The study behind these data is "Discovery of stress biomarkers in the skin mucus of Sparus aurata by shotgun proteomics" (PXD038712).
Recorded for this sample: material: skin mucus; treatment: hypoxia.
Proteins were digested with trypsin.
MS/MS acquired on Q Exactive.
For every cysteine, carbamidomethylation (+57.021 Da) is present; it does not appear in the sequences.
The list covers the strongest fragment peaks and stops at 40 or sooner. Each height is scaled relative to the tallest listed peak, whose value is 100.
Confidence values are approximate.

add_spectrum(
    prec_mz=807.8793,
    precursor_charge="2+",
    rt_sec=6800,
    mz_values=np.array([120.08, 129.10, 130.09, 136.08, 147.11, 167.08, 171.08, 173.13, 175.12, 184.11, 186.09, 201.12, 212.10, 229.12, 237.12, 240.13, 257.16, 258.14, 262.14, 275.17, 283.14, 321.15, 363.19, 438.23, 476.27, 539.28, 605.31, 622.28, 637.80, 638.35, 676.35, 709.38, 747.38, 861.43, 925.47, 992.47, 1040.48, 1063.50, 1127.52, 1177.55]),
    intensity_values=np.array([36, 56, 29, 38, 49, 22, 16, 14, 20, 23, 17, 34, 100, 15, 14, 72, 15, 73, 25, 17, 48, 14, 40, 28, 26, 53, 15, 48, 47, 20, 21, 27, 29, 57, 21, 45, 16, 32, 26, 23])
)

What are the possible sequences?
  DITSASDSEAVTYQK (almost certain)

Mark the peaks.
[(258.14, "y2-NH3"), (129.10, "y1-H2O"), (539.28, "y4"), (147.11, "y1"), (136.08, "Imm-Y"), (201.12, "a2"), (130.09, "y1-NH3"), (438.23, "y3"), (709.38, "y6"), (1127.52, "y10"), (638.35, "y5"), (275.17, "y2"), (1040.48, "y9"), (229.12, "b2"), (257.16, "y2-H2O")]

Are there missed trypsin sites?
No site was missed.

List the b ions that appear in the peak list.
b2.

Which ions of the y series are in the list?
y1, y2, y3, y4, y5, y6, y9 and y10.